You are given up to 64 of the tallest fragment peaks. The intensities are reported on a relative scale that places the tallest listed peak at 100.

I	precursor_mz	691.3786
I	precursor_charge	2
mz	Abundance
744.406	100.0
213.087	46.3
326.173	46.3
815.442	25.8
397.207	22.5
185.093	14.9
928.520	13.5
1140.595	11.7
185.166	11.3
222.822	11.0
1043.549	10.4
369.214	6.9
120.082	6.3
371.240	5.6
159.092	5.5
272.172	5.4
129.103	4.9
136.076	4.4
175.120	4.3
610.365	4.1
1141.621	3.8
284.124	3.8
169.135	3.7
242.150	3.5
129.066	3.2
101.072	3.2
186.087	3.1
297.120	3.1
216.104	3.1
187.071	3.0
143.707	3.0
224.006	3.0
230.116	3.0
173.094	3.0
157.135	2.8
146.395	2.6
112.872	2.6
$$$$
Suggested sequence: AGLPDLAPFEVPR (prob. 0.99)
Modifications: none | Formula: C64H100N16O18 | Calculated monoisotopic mass: 1380.7402 Da | Precursor error: +1.8 ppm | Share of listed intensity explained: 78% | Bond coverage: 9 of 12 | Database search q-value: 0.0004 | Protein: NAD-dependent protein deacetylase (SMACR_01219, A0A8S8ZNY2) | Organism: Sordaria macrospora
Peak labels:
ion	m/z
y1+	175.120
y2+	272.172
y3+	371.240
y6+	744.406
y7+	815.442
y8+	928.520
y9+	1043.549
y10+	1140.595
b2+	129.066
b3+	242.150
a2+	101.072
int PD-CO	185.093
int PD	213.087
int LPD	326.173
int PDLA	397.207
imm F	120.082

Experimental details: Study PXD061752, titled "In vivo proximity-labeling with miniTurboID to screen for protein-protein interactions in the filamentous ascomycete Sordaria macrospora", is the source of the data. Species sampled: Sordaria macrospora. Conditions of this sample: material: mycelium, biotin affinity-enriched proteins; medium: Biomalt maize medium. Enzymatic digestion was performed using trypsin. The instrument used was Q Exactive HF. The software merged each recognised isotope cluster into one peak at charge 1.